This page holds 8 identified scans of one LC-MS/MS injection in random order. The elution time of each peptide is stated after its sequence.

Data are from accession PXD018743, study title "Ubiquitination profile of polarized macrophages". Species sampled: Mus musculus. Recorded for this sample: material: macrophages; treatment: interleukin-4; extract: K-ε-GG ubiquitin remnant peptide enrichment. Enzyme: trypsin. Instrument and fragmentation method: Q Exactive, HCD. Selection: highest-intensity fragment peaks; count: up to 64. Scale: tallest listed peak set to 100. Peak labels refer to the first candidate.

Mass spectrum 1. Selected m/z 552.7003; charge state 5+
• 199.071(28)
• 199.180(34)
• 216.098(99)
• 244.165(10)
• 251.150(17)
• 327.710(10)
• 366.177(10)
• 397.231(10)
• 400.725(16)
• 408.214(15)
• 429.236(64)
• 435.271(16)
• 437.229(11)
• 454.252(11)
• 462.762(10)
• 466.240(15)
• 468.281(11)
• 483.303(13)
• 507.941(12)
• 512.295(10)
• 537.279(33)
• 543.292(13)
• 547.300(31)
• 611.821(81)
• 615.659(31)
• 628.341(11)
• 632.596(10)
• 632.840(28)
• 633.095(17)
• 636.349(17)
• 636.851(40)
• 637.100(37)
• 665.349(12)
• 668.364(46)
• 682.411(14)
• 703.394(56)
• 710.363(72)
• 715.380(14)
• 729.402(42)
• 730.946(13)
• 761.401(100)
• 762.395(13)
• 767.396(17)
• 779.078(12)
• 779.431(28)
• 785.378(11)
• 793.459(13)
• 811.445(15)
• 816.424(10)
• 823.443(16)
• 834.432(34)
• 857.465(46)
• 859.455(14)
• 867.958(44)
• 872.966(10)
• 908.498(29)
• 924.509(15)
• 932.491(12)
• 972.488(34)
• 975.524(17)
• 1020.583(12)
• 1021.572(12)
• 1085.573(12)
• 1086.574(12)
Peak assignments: y13++ at 761.401, b2+ at 216.098, y11++ at 611.821, y8++ at 429.236, y6+ at 703.394, y8+ at 857.465, y12++ at 668.364, y15++ at 867.958, y13-CH4SO++ at 729.402, y9+ at 972.488, y4+ at 547.300, y9-CH4SO+ at 908.498, b2-NH3+ at 199.071, internal-IH at 251.150, b7-NH3+ at 767.396, y7++ at 400.725, y11+++ at 408.214, internal-PLKETL at 682.411, y4-CH4SO+ at 483.303, y10++ at 543.292, y10+ 13C at 1086.574, y10+ at 1085.573, y10-CH4SO+ at 1021.572, y13+++ at 507.941, internal-WIH at 437.229, internal-PLKE at 468.281, internal-HLD at 366.177, y2+ at 244.165
Candidates:
#1 TNPLKETLQNVWIHLDGPGVM(ox)RPK	98%
Elution time: 75.2 minutes

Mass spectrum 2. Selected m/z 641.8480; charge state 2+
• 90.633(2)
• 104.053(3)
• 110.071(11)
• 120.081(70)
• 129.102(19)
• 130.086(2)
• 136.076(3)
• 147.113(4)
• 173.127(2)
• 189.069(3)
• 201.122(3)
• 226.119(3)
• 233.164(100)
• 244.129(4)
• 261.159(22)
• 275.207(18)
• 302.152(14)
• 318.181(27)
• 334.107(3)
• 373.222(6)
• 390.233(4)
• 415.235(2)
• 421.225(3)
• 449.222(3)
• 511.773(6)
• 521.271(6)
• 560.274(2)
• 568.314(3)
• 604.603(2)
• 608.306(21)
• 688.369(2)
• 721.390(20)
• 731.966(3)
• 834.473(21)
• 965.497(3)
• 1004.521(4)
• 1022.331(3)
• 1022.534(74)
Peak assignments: a2+ at 233.164, y9+ at 1022.534, F immonium at 120.081, b3+ at 318.181, b2+ at 261.159, y5+ at 608.306, y7+ at 834.473, y6+ at 721.390, y1-H2O+ at 129.102, y2+ at 275.207, internal-IGM at 302.152, y9++ at 511.773, y4+ at 521.271, internal-DK at 244.129, y3+ at 390.233, y1+ at 147.113, y9-H2O+ at 1004.521, internal-GM at 189.069, y10++ at 568.314, a4+ at 421.225, M immonium at 104.053, b4+ at 449.222, internal-IS at 201.122, internal-SMD at 334.107, internal-IGML at 415.235, y1-NH3+ at 130.086, internal-IS-CO at 173.127
Candidates:
#1 FIGMLISMDKK	99%
Elution time: 61.9 minutes

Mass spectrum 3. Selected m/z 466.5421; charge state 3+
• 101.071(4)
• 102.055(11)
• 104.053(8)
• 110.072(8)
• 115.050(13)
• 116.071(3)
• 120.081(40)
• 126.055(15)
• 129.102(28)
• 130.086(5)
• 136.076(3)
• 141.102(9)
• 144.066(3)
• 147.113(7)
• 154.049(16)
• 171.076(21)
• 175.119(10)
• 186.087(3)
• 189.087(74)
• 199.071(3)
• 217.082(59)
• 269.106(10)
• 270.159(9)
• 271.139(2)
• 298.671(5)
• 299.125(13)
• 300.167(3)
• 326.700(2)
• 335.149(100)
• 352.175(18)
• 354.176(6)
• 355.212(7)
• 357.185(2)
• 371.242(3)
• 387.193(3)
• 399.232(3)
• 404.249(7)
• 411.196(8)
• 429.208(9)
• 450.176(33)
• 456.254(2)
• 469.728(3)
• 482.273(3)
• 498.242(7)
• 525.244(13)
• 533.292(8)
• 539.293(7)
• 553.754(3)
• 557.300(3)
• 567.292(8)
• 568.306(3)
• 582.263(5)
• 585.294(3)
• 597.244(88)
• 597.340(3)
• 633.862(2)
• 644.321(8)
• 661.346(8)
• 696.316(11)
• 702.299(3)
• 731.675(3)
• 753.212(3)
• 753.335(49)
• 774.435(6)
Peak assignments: y2+ at 335.149, y4+ at 597.244, a2+ at 189.087, b2+ at 217.082, y6+ at 753.335, F immonium at 120.081, y3+ at 450.176, y4++ at 299.125, E immonium at 102.055, y5+ at 696.316, y1+ at 175.119, internal-EGK(gg) at 429.208, internal-EGK(gg)-H2O at 411.196, y7++ at 498.242, y9-H2O++ at 582.263, internal-GK(gg) at 300.167, b6+ at 702.299, b2-H2O+ at 199.071, internal-K(gg)GV at 399.232, internal-GK(gg)GV at 456.254, internal-GK(gg)G at 357.185
Candidates:
#1 SEEGK(gg)GVFDC(cam)R	99%
Elution time: 33.5 minutes

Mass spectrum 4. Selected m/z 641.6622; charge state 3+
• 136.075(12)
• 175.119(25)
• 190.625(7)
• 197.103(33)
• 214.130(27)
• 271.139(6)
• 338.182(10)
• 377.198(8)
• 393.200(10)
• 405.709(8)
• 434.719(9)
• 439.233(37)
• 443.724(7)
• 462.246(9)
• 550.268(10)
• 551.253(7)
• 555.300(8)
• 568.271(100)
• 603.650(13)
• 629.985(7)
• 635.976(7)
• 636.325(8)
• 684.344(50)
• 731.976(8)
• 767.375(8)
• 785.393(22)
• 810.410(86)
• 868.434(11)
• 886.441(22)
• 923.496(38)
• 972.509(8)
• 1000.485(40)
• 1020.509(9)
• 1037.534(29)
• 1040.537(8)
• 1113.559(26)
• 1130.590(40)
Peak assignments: y4+ at 568.271, y5+ at 810.410, b6+ at 684.344, b9+ at 1000.485, y6+ at 923.496, y3+ at 439.233, b2-NH3+ at 197.103, y7+ at 1037.534, b2+ at 214.130, b10+ at 1113.559, y1+ at 175.119, b7+ at 785.393, b8+ at 886.441, Y immonium at 136.075, b8-H2O+ at 868.434, y2+ at 338.182, b7++ at 393.200, y7-NH3+ at 1020.509, y6++ at 462.246, b8-H2O++ at 434.719, b5+ at 555.300, y5++ at 405.709, b7-H2O+ at 767.375, b8++ at 443.724
Candidates:
#1 GRPPFETTNLK(gg)ETYR	99%
Elution time: 42.4 minutes

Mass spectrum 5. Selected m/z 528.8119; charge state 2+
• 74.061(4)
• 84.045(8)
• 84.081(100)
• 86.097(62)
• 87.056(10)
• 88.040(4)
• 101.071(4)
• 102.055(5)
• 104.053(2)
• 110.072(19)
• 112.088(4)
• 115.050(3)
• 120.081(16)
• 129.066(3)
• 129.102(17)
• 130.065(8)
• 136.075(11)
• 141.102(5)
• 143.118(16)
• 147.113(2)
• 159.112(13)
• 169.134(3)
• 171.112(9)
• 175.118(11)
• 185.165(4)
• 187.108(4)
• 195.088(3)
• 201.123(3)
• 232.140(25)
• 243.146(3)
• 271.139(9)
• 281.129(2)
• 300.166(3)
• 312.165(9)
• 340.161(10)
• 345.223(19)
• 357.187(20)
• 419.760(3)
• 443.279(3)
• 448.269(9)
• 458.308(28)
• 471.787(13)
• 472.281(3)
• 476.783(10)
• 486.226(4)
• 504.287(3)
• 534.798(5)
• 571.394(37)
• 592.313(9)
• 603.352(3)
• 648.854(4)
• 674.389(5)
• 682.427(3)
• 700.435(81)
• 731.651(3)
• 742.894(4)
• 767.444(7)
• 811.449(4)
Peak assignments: y6+ at 700.435, L/I immonium at 86.097, y5+ at 571.394, y4+ at 458.308, y2+ at 232.140, b2+ at 357.187, y3+ at 345.223, internal-LG-CO at 143.118, y7++ at 471.787, y1+ at 175.118, a1+ at 87.056, b2-NH3+ at 340.161, internal-LG at 171.112, E-H2O immonium at 84.045, E immonium at 102.055, b3+ at 486.226, R-NH3 immonium at 112.088, y6-H2O+ at 682.427, b4++ at 300.166
Candidates:
#1 NK(gg)EILLGR	99%
Elution time: 37.0 minutes

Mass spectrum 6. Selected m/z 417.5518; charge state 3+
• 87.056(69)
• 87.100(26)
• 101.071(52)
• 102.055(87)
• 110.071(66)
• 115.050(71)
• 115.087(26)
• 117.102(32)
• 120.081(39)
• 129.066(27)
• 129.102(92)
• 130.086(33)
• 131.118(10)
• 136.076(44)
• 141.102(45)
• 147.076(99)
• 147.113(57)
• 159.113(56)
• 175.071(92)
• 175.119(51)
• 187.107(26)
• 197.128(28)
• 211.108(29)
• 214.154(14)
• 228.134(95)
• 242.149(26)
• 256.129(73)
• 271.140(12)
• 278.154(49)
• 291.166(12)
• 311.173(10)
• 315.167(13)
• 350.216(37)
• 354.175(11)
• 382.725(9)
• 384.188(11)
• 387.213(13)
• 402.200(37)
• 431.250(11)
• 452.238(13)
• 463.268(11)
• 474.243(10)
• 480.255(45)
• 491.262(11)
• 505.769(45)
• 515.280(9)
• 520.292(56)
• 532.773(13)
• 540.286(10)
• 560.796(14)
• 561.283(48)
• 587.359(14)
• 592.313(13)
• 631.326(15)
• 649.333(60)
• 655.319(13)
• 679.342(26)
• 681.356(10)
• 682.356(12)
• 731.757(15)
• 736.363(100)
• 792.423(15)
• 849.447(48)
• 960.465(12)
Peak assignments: y5+ at 736.363, a2+ at 147.076, b2+ at 175.071, y1-H2O+ at 129.102, E immonium at 102.055, b3-H2O+ at 256.129, y4+ at 649.333, y1+ at 147.113, y3+ at 520.292, Q immonium at 101.071, y2+ at 278.154, y6+ at 849.447, y7-H2O++ at 480.255, b4+ at 402.200, y1-NH3+ at 130.086, y4-H2O+ at 631.326, internal-SVQ at 315.167, b4-H2O+ at 384.188, b5+ at 515.280
Candidates:
#1 SSVQLSEK(gg)MK	99%
Elution time: 31.4 minutes

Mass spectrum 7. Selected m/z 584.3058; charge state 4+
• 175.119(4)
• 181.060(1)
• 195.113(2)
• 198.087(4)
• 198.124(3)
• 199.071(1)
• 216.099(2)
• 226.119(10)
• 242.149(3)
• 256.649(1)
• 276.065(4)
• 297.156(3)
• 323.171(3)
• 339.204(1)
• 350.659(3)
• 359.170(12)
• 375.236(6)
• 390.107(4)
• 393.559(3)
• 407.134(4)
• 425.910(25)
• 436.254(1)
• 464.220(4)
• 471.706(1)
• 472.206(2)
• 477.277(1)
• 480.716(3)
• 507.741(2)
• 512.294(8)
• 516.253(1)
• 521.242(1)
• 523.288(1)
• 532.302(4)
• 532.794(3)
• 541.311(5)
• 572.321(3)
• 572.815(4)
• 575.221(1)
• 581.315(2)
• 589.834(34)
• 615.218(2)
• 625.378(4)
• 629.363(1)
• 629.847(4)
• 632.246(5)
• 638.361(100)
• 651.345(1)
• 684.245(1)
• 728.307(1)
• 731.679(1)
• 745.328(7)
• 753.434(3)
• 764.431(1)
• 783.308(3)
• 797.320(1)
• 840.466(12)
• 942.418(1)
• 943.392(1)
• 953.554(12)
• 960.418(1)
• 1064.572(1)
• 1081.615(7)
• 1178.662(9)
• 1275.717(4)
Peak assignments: y11++ at 638.361, y10++ at 589.834, y11+++ at 425.910, y8+ at 953.554, y7+ at 840.466, internal-PQ at 226.119, y10+ at 1178.662, y4+ at 512.294, b5+ at 745.328, y9+ at 1081.615, y3+ at 375.236, b4+ at 632.246, y9++ at 541.311, y1+ at 175.119, b3+ at 390.107, internal-QS-H2O at 198.087, y9-H2O++ at 532.302, y5+ at 625.378, y11+ at 1275.717, b2+ at 276.065, y11-NH3++ at 629.847, y9-NH3++ at 532.794, b7++ at 480.716, internal-PPQ at 323.171, internal-PQ-CO at 198.124, y10+++ at 393.559, y6+ at 753.434, internal-IQ at 242.149, b7-NH3++ at 472.206, internal-PP at 195.113, b4-NH3+ at 615.218, internal-QS at 216.099, y10-NH3++ at 581.315, b7-H2O++ at 471.706, internal-PPQL at 436.254, b7+ at 960.418, internal-PPQLSQ at 651.345, y8++ at 477.277, internal-PPQLS at 523.288, internal-PQL at 339.204, b7-H2O+ at 942.418, b8-H2O++ at 521.242, y4++ at 256.649, b7-NH3+ at 943.392, b5-NH3+ at 728.307
Candidates:
#1 C(cam)DNK(gg)IQSVPPQLSQLHSLR	99%
Elution time: 51.7 minutes

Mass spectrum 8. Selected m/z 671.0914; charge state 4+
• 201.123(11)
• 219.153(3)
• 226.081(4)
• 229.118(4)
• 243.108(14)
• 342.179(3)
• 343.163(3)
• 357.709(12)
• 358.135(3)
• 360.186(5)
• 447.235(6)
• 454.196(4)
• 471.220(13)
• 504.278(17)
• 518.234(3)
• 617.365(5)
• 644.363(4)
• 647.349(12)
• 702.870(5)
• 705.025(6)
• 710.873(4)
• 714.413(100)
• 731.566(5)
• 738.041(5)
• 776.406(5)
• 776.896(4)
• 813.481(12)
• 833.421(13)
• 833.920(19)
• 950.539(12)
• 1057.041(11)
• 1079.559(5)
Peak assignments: y6+ at 714.413, y14++ 13C at 833.920, y4+ at 504.278, internal-NQ at 243.108, b4+ at 471.220, y14++ at 833.421, y8+ at 950.539, y6++ at 357.709, y7+ at 813.481, a2+ at 201.123, internal-GFK(gg) at 447.235, y13++ at 776.406, y5+ at 617.365, b2+ at 229.118, y12++ at 710.873, b4-NH3+ at 454.196, b3+ at 343.163, internal-DNQ at 358.135, internal-NQV at 342.179
Candidates:
#1 LDNQVGFK(gg)NMQNVEHVPLTLDR	99%
Elution time: 60.0 minutes